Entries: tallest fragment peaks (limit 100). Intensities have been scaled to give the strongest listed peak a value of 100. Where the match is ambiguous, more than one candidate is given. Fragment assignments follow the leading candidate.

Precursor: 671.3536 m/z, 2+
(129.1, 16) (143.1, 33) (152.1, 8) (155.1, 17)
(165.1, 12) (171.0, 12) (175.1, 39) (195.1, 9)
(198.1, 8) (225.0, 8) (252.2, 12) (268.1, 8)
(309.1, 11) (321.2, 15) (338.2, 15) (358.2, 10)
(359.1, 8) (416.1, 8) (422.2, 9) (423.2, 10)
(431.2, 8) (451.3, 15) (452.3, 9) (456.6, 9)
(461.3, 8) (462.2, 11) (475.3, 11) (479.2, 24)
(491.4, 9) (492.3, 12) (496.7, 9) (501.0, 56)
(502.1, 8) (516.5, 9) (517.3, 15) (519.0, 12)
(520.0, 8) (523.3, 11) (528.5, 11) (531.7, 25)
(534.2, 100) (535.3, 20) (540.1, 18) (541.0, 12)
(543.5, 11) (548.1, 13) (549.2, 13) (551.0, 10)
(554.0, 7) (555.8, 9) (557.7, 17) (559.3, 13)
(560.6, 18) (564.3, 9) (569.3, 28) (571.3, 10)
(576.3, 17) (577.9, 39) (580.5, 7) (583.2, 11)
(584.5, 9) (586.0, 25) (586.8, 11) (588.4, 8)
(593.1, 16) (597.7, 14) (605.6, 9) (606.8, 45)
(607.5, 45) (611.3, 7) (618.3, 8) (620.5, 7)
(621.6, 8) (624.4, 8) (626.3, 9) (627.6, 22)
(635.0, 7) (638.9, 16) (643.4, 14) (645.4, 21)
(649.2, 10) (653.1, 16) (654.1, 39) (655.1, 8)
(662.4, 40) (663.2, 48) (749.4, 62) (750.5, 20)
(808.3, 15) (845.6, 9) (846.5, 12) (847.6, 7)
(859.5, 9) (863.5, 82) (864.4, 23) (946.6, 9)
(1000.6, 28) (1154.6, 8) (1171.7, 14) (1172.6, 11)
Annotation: 143.1 is a_2; 171.0 is b_2; 175.1 is y_1; 338.2 is y_2; 451.3 is a_5; 461.3 is b_5-H2O; 462.2 is b_5-NH3; 479.2 is b_5; 501.0 is y_8²⁺; 517.3 is y_4-NH3; 534.2 is y_4; 535.3 is y_4 iso1; 576.3 is b_6-NH3; 645.4 is y_5-NH3; 749.4 is y_6; 750.5 is y_6 iso1; 808.3 is b_8; 863.5 is y_7; 864.4 is y_7 iso1; 1000.6 is y_8; 1171.7 is y_10; 1172.6 is y_10 iso1
Proposed peptide: GIGNHNSKPVYR
P(correct): 99%
PTMs: none | Chemical formula: C58H92N20O17 | Mass error: -1.7 ppm | Matched intensity: 38% | Bonds covered: 7 of 11 | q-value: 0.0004 | Organism: Homo sapiens

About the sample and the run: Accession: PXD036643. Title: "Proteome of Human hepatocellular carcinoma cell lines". Organism: Homo sapiens. Sample conditions: run type: fraction series; strain: HCCLM3; material: cultured cells; health: hepatocellular carcinoma; medium: DMEM with 10% fetal bovine serum; extract: whole-cell lysate tryptic peptides, high-pH reversed-phase fractionated; fraction: 4. The proteins underwent trypsin digestion. Setup: Q Exactive HF, HCD. Fragment m/z values are accurate only to about 0.5.